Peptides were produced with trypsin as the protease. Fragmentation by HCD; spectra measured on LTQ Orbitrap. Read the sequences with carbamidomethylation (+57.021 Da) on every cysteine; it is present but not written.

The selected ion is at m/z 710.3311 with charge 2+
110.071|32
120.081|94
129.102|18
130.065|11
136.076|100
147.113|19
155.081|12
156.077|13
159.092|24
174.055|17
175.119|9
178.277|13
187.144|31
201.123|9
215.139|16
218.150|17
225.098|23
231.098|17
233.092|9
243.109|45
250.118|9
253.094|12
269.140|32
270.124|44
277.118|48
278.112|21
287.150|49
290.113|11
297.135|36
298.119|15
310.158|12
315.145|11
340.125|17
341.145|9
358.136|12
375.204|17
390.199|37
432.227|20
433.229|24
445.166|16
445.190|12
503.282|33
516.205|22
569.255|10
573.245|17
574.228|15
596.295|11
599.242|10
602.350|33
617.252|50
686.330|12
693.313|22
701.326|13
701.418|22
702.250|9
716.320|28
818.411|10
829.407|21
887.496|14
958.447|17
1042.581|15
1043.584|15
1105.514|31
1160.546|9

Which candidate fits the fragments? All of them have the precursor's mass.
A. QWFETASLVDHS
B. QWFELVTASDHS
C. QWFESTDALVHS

Option B: QWFELVTASDHS. Matched b and y ions per candidate: 6 for A, 10 for B and 5 for C.

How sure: firm, 99%
Explained peaks: [(120.081, "Imm-F"), (617.252, "y6"), (287.150, "a2"), (277.118, "internal FE"), (243.109, "y2"), (390.199, "internal FEL"), (297.135, "b2-18"), (110.071, "Imm-H"), (1105.514, "y10"), (716.320, "y7"), (159.092, "Imm-W"), (225.098, "y2-18"), (516.205, "y5"), (829.407, "y8"), (573.245, "b4-18"), (340.125, "y3-18"), (958.447, "y9"), (445.166, "y4"), (298.119, "b2-17"), (574.228, "b4-17"), (701.326, "p-18^2+"), (358.136, "y3"), (686.330, "b5-18"), (253.094, "internal DH"), (445.190, "b3-17"), (315.145, "b2"), (599.242, "y6-18"), (201.123, "internal VT")]